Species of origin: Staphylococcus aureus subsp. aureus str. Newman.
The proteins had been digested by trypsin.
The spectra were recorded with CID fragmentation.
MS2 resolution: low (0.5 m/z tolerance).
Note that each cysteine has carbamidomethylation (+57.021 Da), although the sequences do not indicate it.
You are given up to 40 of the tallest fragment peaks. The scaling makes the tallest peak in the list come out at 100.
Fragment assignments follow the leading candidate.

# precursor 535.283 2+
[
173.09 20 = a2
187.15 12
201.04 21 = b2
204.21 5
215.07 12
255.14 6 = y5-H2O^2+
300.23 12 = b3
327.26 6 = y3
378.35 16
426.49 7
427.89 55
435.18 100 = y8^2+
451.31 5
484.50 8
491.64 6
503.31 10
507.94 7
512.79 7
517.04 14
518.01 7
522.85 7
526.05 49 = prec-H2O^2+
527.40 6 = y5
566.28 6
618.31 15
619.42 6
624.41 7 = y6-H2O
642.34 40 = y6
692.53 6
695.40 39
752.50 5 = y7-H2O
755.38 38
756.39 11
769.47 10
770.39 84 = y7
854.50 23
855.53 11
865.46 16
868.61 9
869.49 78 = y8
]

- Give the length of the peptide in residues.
  The peptide is 10 residues long.

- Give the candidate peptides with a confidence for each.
    SLVQDEATAK(+8.01) [0.99]